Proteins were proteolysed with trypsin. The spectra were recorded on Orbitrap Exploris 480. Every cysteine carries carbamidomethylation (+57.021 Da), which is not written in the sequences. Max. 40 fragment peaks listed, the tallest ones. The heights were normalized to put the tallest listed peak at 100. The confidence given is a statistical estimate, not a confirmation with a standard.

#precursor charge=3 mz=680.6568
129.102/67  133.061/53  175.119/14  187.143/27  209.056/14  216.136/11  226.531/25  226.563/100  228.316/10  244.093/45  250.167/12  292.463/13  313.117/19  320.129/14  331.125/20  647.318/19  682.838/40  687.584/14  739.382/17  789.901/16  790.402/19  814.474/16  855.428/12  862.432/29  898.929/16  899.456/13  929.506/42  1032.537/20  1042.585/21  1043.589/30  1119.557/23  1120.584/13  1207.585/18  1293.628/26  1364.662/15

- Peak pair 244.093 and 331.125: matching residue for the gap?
  Here the gap is 87.032, a match for serine (S) with its residue mass of 87.032.

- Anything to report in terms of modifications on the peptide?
  No, none to report.

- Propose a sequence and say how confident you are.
  DQSMTIASSSGLSDKDIER
How sure: 99%

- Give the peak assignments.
  175.119 y1
244.093 b2
313.117 b3-H2O
320.129 SMT internal
331.125 b3
647.318 y12²⁺
682.838 y13²⁺
739.382 y14²⁺
789.901 y15²⁺
790.402 y15²⁺+i
855.428 y16²⁺
862.432 y7
898.929 y17²⁺
1032.537 y9
1119.557 y10
1293.628 y12
1364.662 y13

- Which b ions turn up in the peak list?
  b2 and b3.